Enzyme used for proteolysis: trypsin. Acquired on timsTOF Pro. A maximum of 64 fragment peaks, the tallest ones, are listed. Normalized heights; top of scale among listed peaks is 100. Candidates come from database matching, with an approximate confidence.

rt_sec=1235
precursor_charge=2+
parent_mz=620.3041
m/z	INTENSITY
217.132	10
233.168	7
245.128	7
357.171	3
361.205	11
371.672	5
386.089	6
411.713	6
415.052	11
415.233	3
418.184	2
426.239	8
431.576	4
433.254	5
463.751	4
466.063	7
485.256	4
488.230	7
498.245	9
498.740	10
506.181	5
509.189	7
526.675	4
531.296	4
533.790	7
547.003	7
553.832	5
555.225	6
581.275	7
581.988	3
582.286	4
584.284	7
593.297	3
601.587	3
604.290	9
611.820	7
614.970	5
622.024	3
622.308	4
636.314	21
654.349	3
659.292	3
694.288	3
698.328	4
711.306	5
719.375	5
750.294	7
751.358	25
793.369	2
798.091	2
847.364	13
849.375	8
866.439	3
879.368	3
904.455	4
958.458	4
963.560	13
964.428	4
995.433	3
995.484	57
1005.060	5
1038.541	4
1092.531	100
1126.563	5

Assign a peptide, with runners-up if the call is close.
FPPFFNEDVK
Estimated probability: 98%
Could also be: none close

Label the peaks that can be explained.
217.132	a(2)
245.128	b(2)
361.205	y(3)
498.245	y(8)^2+
604.290	y(5)
636.314	b(5)
751.358	y(6)
995.484	y(8)
1092.531	y(9)

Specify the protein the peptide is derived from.
cAMP-dependent protein kinase type 1 (TPK1, P06244), residues 301 to 310.